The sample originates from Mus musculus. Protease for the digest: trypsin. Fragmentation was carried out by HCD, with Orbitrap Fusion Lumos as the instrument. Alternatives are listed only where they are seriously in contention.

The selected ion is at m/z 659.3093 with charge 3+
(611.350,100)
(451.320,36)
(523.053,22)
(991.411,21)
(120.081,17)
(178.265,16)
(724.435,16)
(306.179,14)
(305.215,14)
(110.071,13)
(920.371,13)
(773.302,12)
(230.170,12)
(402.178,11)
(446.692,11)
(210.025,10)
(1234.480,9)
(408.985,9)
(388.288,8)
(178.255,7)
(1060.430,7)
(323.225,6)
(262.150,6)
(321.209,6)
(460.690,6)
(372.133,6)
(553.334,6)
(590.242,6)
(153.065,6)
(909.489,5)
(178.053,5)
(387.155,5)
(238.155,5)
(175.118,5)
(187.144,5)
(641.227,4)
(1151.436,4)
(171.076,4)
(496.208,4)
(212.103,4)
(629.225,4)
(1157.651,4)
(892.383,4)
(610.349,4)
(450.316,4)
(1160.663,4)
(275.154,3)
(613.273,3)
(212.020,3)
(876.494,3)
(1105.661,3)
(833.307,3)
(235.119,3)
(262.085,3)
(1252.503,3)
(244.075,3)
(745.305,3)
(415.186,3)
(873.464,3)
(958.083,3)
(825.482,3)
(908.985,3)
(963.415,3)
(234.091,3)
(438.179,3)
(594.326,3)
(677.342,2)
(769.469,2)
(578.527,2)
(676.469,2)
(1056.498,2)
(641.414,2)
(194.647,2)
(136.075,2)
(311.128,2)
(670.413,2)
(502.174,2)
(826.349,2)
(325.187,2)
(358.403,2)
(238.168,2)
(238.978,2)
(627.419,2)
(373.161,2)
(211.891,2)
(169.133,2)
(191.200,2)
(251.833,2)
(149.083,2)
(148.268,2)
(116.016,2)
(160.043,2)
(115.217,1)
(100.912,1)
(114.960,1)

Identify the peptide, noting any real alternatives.
TYHPNC(+57.02)FAC(+57.02)TIC(+57.02)K(+304.21)
Chance of being right: 99%
Competing matches: -

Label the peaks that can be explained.
* 611.350 = y2
* 451.320 = y1
* 991.411 = b8
* 120.081 = imm F
* 724.435 = y3
* 306.179 = y2^2+
* 305.215 = tag ion
* 110.071 = imm H
* 920.371 = b7
* 773.302 = b6
* 402.178 = b3
* 1234.480 = b10-H2O
* 460.690 = b7^2+
* 372.133 = internal PNC(+57.02)
* 590.242 = internal PNC(+57.02)FA
* 387.155 = b6^2+
* 1151.436 = b9
* 496.208 = b8^2+
* 212.103 = internal PN
* 613.273 = b5
* 235.119 = internal HP
* 262.085 = internal C(+57.02)T
* 244.075 = internal C(+57.02)T-H2O
* 745.305 = a6
* 825.482 = y4
* 963.415 = a8
* 234.091 = internal C(+57.02)T-CO
* 594.326 = y2-NH3
* 136.075 = imm Y

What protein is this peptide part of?
Actin-binding LIM protein 1 (Ablim1, Q8K4G5), residues 176 to 188; the same sequence is also encoded elsewhere (other genes: 1).

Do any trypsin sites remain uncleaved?
Zero.